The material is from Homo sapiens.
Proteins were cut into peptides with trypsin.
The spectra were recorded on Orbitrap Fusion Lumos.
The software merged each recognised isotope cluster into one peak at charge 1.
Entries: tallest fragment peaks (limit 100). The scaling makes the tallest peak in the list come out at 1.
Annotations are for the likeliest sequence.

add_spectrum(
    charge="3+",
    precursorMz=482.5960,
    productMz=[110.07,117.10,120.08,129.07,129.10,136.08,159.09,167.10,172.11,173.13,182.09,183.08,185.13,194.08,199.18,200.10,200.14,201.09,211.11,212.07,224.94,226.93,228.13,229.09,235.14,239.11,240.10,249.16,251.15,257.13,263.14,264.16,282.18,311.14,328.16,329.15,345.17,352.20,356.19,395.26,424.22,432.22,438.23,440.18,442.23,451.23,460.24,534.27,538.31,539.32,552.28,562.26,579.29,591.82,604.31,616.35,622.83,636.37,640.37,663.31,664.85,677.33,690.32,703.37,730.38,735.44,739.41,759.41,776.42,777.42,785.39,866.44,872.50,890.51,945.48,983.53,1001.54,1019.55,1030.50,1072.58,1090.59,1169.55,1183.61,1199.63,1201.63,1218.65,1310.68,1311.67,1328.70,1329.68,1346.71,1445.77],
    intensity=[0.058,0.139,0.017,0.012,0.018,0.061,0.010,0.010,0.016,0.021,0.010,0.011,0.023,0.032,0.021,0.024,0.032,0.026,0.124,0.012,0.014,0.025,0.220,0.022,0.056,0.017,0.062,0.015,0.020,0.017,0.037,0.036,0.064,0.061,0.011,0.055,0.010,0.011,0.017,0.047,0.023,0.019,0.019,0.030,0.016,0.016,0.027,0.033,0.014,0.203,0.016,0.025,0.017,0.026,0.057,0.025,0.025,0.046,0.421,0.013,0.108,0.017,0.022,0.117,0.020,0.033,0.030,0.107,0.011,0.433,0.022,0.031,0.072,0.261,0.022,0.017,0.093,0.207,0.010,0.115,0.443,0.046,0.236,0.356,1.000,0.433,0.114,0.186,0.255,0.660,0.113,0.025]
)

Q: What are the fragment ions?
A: [(185.13, "y1"), (282.18, "y2"), (395.26, "y3"), (539.32, "y5"), (640.37, "y6"), (777.42, "y7"), (890.51, "y8"), (1019.55, "y9"), (1090.59, "y10"), (1218.65, "y11"), (1346.71, "y12"), (228.13, "b2"), (356.19, "b3"), (759.41, "y7-H2O"), (872.50, "y8-H2O"), (1001.54, "y9-H2O"), (1072.58, "y10-H2O"), (1201.63, "y11-NH3"), (1328.70, "y12-H2O"), (1329.68, "y12-NH3"), (664.85, "y12-H2O 2+"), (211.11, "b2-NH3"), (200.14, "a2"), (1445.77, "precursor"), (172.11, "internal QA-CO"), (183.08, "internal AE-H2O"), (200.10, "internal QA"), (201.09, "internal AE"), (239.11, "internal HT"), (251.15, "internal LH"), (257.13, "internal QQ"), (311.14, "internal QAE-H2O"), (328.16, "internal QQA"), (329.15, "internal QAE"), (352.20, "internal LHT"), (442.23, "internal QAEL"), (451.23, "internal AELH"), (110.07, "Imm-H")]

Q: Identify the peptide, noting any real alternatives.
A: VQQAELHTGSLPR[+10.0083], probability 99%

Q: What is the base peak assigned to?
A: m/z 1201.63, ion y11-NH3, the last 11 residues (QAELHTGSLPR), charge 1+ after loss of ammonia.

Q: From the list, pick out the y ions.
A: y1, y2, y3, y5, y6, y7, y8, y9, y10, y11 and y12.